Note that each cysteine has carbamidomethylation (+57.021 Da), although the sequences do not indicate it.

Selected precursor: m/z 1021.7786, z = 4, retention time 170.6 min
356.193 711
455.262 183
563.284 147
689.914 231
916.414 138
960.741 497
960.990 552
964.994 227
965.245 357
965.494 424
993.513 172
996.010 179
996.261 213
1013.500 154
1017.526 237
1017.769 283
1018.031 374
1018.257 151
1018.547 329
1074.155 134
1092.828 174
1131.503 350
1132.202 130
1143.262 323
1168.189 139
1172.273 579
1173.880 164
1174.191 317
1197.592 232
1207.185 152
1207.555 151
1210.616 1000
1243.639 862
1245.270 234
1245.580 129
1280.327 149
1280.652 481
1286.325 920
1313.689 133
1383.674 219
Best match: NIQVDSPYDISRAPDELHYTYLDTFGRPVIVAYKK (prob. 0.60); else something unlisted (prob. 0.40)
Neutral mass: 4083.085 Da
Fragment assignments: b3 = 356.193 | b4 = 455.262 | y12++ = 689.914 | y33++++ = 964.994 | y33++++ iso1 = 965.245 | y33++++ iso2 = 965.494 | parent-NH3++++ = 1017.526 | parent-NH3++++ iso1 = 1017.769 | y29+++ = 1143.262 | y30+++ = 1172.273 | y31+++ = 1210.616 | y32+++ = 1243.639 | y33+++ = 1286.325

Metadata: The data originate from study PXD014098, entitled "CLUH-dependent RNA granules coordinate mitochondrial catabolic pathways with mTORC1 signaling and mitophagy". The biological source of the sample is Mus musculus. Sample conditions: material: primary hepatocytes; genotype: liver-specific Cluh knockout. Protein digestion was performed with trypsin. Instrument used: Q Exactive. Fragmentation used: HCD.